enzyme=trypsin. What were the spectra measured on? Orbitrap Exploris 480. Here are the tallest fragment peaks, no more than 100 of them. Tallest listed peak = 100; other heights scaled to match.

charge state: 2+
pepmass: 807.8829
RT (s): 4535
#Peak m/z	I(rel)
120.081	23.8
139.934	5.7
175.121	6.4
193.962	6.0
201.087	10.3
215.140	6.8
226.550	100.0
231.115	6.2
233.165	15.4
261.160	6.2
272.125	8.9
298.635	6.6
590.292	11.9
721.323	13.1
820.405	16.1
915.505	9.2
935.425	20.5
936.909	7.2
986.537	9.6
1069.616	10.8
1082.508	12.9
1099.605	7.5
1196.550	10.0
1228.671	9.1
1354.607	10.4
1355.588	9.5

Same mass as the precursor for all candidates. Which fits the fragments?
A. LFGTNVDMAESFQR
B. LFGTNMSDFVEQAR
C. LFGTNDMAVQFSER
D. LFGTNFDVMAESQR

D, LFGTNFDVMAESQR. Matched ions (b and y): 5 for A, 5 for B, 5 for C and 9 for D.

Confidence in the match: almost certain
Explained peaks:
imm F: 120.081
y1: 175.121
int. AE: 201.087
a2: 233.165
b2: 261.160
y5: 590.292
y6: 721.323
y7: 820.405
y8: 935.425
y9: 1082.508
y10: 1196.550
y12: 1354.607